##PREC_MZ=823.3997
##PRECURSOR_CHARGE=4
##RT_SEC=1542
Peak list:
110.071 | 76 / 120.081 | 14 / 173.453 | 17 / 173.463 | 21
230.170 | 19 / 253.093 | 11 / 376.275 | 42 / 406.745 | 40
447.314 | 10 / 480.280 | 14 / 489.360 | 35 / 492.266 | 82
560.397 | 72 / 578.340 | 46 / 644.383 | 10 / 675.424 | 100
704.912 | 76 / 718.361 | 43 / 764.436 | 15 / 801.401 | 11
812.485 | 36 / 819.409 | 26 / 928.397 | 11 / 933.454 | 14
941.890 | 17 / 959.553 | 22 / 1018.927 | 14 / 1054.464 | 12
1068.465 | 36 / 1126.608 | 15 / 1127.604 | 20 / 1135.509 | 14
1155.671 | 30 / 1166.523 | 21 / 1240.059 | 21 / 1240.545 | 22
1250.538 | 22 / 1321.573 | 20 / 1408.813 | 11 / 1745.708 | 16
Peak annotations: [(376.28, "y1"), (489.36, "y2"), (560.40, "y3"), (675.42, "y4"), (812.49, "y5"), (406.75, "y5 2+"), (959.55, "y6"), (480.28, "y6 2+"), (1155.67, "y8"), (578.34, "y8 2+"), (1408.81, "y11"), (704.91, "y11 2+"), (492.27, "b2"), (718.36, "b4"), (819.41, "b5"), (933.45, "b6"), (1135.51, "b8"), (1250.54, "b9"), (1321.57, "b10"), (1745.71, "b13"), (941.89, "b14 2+"), (1018.93, "b16 2+"), (1068.47, "b17 2+"), (1166.52, "b19 2+"), (1240.06, "b20 2+"), (764.44, "y12-H2O 2+"), (801.40, "b5-H2O"), (253.09, "HD internal"), (110.07, "imm(H)"), (120.08, "imm(F)"), (230.17, "tag ion")]
Possible peptides:
* [TMT6plex]-FDPETNSDDAC[Carbamidomethyl]TYHPGVPVFHDALK[TMT6plex] (99%)
Mods: a TMT 6/10/11-plex tag on the N-terminus, carbamidomethylation on C11 and a TMT 6/10/11-plex tag on K25
Chemical formula: C141[13C]8H218N34[15N]2O46S
Backbone bonds with an ion: 17 of 24
Protein: Cysteine and histidine-rich domain-containing protein 1 (CHORDC1, Q9UHD1)
Location: 14-38
Taxon: Homo sapiens
Neutral mass: 3289.570 Da
Residues whose order the peaks leave open: F1-D2, P3-E4, S7-D8, C11-Y13, P15-G16, P18-V19

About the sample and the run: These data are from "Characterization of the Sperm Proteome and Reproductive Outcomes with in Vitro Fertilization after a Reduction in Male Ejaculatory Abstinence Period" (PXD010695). Material from Homo sapiens was analysed. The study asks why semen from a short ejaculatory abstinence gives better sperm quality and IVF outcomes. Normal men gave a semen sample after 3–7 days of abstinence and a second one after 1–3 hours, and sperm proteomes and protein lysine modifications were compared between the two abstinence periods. Recorded for this sample: material: sperm from semen; clinical group: normal. Digestion protease: trypsin. Tandem mass spectra were obtained on Orbitrap Fusion by means of HCD fragmentation.